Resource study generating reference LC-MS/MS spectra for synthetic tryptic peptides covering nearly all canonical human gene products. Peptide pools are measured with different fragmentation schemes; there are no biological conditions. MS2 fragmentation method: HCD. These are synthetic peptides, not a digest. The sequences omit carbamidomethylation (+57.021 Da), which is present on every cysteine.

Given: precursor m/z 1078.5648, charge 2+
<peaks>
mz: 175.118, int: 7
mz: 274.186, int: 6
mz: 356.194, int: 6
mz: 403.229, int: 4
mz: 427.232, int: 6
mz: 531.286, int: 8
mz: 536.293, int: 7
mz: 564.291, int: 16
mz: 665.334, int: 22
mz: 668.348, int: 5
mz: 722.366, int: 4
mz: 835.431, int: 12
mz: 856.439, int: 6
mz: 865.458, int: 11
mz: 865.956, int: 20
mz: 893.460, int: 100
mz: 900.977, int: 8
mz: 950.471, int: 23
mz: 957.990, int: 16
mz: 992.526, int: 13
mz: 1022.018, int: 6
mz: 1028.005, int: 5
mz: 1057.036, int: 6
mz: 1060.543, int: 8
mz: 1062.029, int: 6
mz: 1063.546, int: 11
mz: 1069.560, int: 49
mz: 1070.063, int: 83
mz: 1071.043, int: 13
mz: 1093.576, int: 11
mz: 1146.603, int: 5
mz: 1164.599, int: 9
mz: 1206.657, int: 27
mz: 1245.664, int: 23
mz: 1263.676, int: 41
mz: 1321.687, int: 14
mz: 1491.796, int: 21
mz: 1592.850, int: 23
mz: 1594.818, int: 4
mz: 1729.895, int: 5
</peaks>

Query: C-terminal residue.
R, that is, arginine.

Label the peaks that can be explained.
y1	175.118
y2	274.186
y3	403.229
y4	531.286
y5	668.348
y7	893.460
y8	992.526
y9	1093.576
y10	1206.657
y11	1321.687
y13	1491.796
y14	1592.850
y15	1729.895
y15 2+	865.458
y16 2+	900.977
y17 2+	957.990
y18 2+	1022.018
b3	356.194
b4	427.232
b5	564.291
b6	665.334
b7	722.366
b8	835.431
b9	950.471
b10	1063.546
b11	1164.599
b12	1263.676
y15-H2O 2+	856.439
b11-H2O	1146.603
b12-H2O	1245.664
a5	536.293
p-H2O 2+	1069.560
p-NH3 2+	1070.063
y15 2+ 13C	865.956

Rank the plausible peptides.
LQNAHTGLDLTVPQHQEVR
Chance of being right: 99%

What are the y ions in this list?
y1, y2, y3, y4, y5, y7, y8, y9, y10, y11, y13, y14, y15, y16, y17 and y18.

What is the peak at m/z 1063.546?
That peak, m/z 1063.546, is b10: the first 10 residues (LQNAHTGLDL), charge 1+.